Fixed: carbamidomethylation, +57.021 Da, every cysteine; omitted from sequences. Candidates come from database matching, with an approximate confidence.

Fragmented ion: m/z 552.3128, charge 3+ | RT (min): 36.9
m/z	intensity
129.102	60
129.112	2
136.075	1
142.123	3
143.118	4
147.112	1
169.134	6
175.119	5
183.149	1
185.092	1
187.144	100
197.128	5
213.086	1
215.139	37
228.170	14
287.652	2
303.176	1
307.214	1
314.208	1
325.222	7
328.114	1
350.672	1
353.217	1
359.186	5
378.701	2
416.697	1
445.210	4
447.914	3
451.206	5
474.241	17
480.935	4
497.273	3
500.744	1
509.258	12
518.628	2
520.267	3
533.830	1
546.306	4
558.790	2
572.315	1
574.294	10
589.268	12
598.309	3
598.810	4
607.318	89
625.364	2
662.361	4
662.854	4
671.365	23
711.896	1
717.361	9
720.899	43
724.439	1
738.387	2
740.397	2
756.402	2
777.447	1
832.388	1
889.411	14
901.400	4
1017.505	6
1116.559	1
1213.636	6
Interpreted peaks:
y1 +R 175.119
y2 +Q 303.176
y4 +GN 474.241
y5 +N[+0.9840] 589.268
y6 +K 717.361
y6++ 359.186
y7 +D 832.388
y7++ 416.697
y8 +G 889.411
y8++ 445.210
y9 +K 1017.505
y9++ 509.258
y10++ +V 558.790
y11 +P 1213.636
y11++ 607.318
y12++ +K 671.365
y12+++ 447.914
y13++ +V 720.899
y13+++ 480.935
y14++ +I 777.447
y14+++ 518.628
b2 +TI 215.139
b3 +V 314.208
b10++ 533.830
y6-NH3++ 350.672
y9-NH3++ 500.744
y11-H2O++ 598.309
y11-NH3++ 598.810
y12-H2O++ 662.361
y12-NH3++ 662.854
y13-H2O++ 711.896
b2-H2O 197.128
a2 187.144
p-H2O+++ 546.306
int(VK) 228.170
int(VKP) 325.222
int(PVKGD) 497.273
int(PVKGDK) 625.364
imm R 129.112
Possible identities: {"TIVKPVKGDKN[+0.9840]GNQR": "confident, 99%"}
Chemical formula: C70H123N23O23
Calculated mass: 1653.9162 Da
Cleavages seen: 13 of 14
Protein match: Large ribosomal subunit protein eL6 (TRIADDRAFT_37142, B3RMU2)

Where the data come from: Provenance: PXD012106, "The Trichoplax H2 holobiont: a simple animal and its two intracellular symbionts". This one is from Trichoplax sp. H2. Experimental condition: material: whole animals. The digest was prepared with trypsin. The spectra come from Q Exactive, and fragmentation was by HCD.